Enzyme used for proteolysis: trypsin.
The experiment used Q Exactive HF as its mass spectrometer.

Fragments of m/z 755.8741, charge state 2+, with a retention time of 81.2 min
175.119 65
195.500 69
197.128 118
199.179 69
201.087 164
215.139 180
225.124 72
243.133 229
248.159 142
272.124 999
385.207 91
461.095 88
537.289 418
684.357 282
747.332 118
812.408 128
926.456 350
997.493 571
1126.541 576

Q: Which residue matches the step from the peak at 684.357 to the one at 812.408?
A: For a gap of 128.051, the match is glutamine (Q), with residue mass 128.059.

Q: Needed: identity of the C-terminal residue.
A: Lysine (K)

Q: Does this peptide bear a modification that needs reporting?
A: No modification to report.

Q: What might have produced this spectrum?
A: AAELEANQFSTTTK
Conf.: 99%
Other candidates: none in contention

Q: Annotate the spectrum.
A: int(AE) = 201.087, int(EL-CO) = 215.139, int(EL-H2O) = 225.124, int(EL) = 243.133, y2+ = 248.159, b3+ = 272.124, b4+ = 385.207, y5+ = 537.289, y6+ = 684.357, y7+ = 812.408, y8+ = 926.456, y9+ = 997.493, y10+ = 1126.541

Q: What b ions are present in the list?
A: b3 and b4.

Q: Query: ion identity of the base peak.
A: The ion b3+ gives the peak at m/z 272.124; it corresponds to the first 3 residues (AAE), charge 1+.

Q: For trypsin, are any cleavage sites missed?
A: Missed cleavages: none.

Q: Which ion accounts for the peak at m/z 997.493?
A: m/z 997.493: y9+, the last 9 residues (ANQFSTTTK), charge 1+.